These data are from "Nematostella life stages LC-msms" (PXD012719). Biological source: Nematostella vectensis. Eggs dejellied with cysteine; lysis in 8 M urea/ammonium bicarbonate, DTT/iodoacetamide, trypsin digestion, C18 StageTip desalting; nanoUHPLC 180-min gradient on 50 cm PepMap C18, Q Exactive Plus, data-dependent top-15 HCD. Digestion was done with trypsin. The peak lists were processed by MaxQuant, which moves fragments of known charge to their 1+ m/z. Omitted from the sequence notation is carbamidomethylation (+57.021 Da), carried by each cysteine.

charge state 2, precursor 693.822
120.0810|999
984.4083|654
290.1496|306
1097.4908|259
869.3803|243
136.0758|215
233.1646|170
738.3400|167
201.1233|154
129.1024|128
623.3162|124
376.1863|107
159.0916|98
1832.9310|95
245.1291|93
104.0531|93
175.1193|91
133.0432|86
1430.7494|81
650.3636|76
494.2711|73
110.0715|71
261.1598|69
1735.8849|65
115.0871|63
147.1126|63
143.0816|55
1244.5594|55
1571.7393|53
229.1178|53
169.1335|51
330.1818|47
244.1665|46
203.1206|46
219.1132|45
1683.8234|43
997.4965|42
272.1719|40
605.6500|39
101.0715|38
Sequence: AAFLDMDEATFR
Match confidence: almost certain
Elemental formula: C61H91N15O20S | Share of listed intensity explained: 71% | Cleavages seen: 8 of 11 | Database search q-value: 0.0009 | Source protein: Eukaryotic translation initiation factor 3 subunit L (v1g169424, A7SDW5) | Location: 441-452 | Species: Nematostella vectensis | Observed mass: 1385.629 Da | Termini: one end was not made by the enzyme
Peak annotations: 104.0531 = immonium M, 115.0871 = a2, 120.0810 = immonium F, 143.0816 = b2, 175.1193 = y1, 201.1233 = LD-28 internal, 219.1132 = AF internal, 229.1178 = LD internal, 233.1646 = FL-28 internal, 261.1598 = FL internal, 290.1496 = b3, 376.1863 = FLD internal, 494.2711 = y4, 623.3162 = y5, 738.3400 = y6, 869.3803 = y7, 984.4083 = y8, 1097.4908 = y9, 1244.5594 = y10